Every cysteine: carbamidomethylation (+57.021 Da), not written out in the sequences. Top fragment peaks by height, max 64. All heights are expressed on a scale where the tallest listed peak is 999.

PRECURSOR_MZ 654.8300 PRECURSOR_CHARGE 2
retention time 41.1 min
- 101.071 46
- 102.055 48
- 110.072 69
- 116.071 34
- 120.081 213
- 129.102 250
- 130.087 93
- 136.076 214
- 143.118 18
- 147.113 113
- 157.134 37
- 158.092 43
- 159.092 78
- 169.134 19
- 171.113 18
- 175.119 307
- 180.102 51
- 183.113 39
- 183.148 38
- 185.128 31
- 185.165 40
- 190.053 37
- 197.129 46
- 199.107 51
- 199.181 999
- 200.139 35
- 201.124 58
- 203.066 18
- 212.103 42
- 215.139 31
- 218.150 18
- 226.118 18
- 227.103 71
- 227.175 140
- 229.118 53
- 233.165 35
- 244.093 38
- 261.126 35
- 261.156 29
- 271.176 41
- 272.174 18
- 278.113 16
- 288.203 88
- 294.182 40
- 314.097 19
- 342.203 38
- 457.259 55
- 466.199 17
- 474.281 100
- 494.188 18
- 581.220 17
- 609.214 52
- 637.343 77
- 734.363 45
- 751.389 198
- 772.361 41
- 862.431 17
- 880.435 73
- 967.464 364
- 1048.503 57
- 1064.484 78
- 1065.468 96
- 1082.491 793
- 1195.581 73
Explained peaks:
y(1): 175.119
y(2): 288.203
y(3): 474.281
y(4): 637.343
y(5): 751.389
y(6): 880.435
y(7): 967.464
y(8): 1082.491
y(9): 1195.581
b(2): 227.175
b(3): 342.203
y(1)-17: 158.092
y(2)-17: 271.176
y(3)-17: 457.259
y(5)-17: 734.363
y(8)-18: 1064.484
y(8)-17: 1065.468
a(2): 199.181
internal ID-28: 201.124
internal DS: 203.066
internal ID: 229.118
internal EN: 244.093
internal NY: 278.113
internal SENY: 494.188
imm E: 102.055
imm Y: 136.076
imm W: 159.092
Ranking:
* LIDSENYWLR: 0.99
PTMs: none
Elemental formula: C60H89N15O18
Cleavages seen: 9 of 9
Precursor neutral mass: 1307.645 Da
Order not shown by the fragments: none

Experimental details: Organism: Homo sapiens. Conditions of this sample: material: ejaculated spermatozoa. Fragmentation = HCD.